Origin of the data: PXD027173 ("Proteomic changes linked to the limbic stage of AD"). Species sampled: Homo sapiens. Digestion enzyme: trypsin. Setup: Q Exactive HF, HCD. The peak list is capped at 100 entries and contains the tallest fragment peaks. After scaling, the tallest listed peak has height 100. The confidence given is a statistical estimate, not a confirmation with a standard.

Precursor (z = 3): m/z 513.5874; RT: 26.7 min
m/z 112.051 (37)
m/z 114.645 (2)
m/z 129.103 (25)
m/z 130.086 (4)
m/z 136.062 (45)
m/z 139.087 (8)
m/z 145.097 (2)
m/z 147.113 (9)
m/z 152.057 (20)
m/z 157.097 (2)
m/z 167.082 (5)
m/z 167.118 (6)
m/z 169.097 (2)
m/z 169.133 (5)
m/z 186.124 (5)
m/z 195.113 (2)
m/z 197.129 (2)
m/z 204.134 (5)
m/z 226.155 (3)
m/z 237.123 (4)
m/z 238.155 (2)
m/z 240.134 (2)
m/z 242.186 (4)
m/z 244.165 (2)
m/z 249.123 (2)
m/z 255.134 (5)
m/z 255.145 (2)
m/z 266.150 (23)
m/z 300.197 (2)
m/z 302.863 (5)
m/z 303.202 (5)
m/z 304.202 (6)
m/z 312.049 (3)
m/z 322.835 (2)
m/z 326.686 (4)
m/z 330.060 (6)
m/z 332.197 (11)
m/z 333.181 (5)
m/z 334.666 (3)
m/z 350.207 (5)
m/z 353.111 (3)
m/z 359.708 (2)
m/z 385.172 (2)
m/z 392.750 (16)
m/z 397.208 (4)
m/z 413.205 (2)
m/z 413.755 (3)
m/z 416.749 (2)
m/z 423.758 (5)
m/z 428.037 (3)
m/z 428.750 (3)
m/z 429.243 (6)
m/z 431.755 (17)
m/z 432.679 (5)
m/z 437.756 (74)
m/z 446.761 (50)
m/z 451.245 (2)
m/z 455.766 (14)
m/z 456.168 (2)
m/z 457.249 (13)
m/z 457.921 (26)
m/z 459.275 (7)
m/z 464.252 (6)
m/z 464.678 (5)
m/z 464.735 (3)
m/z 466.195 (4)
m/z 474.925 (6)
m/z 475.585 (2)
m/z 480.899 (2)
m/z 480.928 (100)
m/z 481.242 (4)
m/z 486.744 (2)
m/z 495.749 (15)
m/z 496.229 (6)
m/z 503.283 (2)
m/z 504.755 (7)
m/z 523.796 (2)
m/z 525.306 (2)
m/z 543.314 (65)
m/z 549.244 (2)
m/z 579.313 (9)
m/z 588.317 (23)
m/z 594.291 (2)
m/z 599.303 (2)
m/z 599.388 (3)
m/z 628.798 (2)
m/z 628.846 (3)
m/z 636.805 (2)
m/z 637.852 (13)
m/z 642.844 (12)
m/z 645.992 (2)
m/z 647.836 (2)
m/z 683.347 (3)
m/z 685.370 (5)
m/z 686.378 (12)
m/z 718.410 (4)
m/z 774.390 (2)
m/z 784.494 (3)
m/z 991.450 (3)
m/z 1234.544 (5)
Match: S[Phospho]PVEEAKSKAEVGK - 0.99
PTMs: phosphorylation on S1
Molecular formula: C62H108N17O26P
Theoretical neutral mass: 1537.7389 Da
Matched intensity: 32%
Bond coverage: 11 of 13
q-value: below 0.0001
Source protein: Neurofilament medium polypeptide (NEFM, P07197)
Organism: Homo sapiens
Residues the ladder does not order: S8-K9, A10-E11
Fragment annotation: y1-H2O = 129.103, y1-NH3 = 130.086, y1 = 147.113, b2-H3PO4 = 167.082, y2-H2O = 186.124, y2 = 204.134, b3-H3PO4 = 266.150, y3 = 303.202, y7²⁺ = 359.708, y8²⁺ = 423.758, y13³⁺ = 457.921, y9²⁺ = 459.275, p-H3PO4³⁺ = 480.928, y5 = 503.283, y10²⁺ = 523.796, y11-H2O²⁺ = 579.313, y11²⁺ = 588.317, y12-H2O²⁺ = 628.846, y12²⁺ = 637.852, b13-H3PO4²⁺ = 647.836, y13²⁺ = 686.378, y7 = 718.410